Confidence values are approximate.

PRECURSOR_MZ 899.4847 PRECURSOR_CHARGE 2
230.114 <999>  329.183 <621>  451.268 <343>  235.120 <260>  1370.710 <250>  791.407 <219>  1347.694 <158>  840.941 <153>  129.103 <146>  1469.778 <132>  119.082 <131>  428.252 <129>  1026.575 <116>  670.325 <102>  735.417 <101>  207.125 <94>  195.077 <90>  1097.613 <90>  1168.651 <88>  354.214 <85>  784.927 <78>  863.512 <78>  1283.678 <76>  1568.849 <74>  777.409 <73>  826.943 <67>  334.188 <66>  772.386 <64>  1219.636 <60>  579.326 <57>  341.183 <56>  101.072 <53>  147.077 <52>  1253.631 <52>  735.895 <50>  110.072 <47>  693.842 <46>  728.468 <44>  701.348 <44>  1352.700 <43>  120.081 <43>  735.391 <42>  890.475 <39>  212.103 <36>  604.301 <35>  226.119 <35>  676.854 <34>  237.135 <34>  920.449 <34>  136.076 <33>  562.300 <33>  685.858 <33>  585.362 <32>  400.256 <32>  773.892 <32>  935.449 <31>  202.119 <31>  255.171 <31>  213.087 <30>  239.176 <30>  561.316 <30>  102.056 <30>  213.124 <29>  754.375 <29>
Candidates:
1. TQVVSDAAYKGVQPHVV | confident, 99%
Calculated monoisotopic mass: 1796.9421 Da
Precursor mass error: +7.1 ppm
Explained intensity: 81%
Bond coverage: 14 of 16
Protein's organism: Mus musculus
Residues the ladder does not order: T1-Q2, G11-V12
Annotation: b2 (230.114), b3 (329.183), y4 (451.268), internal PH (235.120), y13 (1370.710), b15^2+ (791.407), b13 (1347.694), b16^2+ (840.941), y14 (1469.778), b4 (428.252), y9 (1026.575), y7 (735.417), internal PH-CO (207.125), y10 (1097.613), y11 (1168.651), y3 (354.214), y15^2+ (784.927), y8 (863.512), y12 (1283.678), y15 (1568.849), internal PHV (334.188), b8 (772.386), b12 (1219.636), y5 (579.326), imm. Q (101.072), y14^2+ isotope (735.895), imm. H (110.072), b7 (701.348), y13-H2O (1352.700), y14^2+ (735.391), parent-H2O^2+ (890.475), b2-H2O (212.103), internal QP (226.119), y13-H2O^2+ (676.854), internal HV (237.135), imm. Y (136.076), y5-NH3 (562.300), y13^2+ (685.858), a4 (400.256), b9 (935.449), a2 (202.119), b2-NH3 (213.087), b8-H2O (754.375)

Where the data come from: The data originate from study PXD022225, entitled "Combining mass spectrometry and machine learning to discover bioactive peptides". The biological material was derived from Mus musculus. Sample conditions: material: brain; strain: C57BL/KS; genotype: Lepr db/+; health: lean control; time: age 15 weeks. Peptides analyzed as is, no protease digest. Fragmentation mode: HCD.